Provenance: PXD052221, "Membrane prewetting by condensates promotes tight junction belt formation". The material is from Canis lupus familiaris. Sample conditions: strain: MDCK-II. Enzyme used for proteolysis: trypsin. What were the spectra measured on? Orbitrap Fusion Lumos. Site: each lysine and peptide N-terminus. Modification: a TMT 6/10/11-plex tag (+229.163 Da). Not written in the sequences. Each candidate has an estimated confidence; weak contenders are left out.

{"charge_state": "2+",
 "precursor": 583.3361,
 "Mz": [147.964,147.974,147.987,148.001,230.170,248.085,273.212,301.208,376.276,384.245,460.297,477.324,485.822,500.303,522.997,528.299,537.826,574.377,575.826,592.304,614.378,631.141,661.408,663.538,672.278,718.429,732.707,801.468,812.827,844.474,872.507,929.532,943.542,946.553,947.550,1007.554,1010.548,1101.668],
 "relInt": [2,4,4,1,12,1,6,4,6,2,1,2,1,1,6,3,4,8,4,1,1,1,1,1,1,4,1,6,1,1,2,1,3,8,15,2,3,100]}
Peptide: AM(+15.99)GSPTK
Chance of being right: 0.90
Alternative assignments: none
Mods: oxidation on M2
Elemental formula: C44[13C]8H90N10[15N]2O15S
Calculated mass: 1164.6578 Da
Backbone bonds with an ion: 6 of 6
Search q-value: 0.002
Organism: Canis lupus
Fragment assignments: 376.276 -> y1, 477.324 -> y2, 574.377 -> y3, 661.408 -> y4, 718.429 -> y5, 301.208 -> b1, 460.297 -> y2-NH3, 801.468 -> y6-CH4SO, 384.245 -> b2-CH4SO, 528.299 -> b4-CH4SO, 273.212 -> a1, 230.170 -> tag ion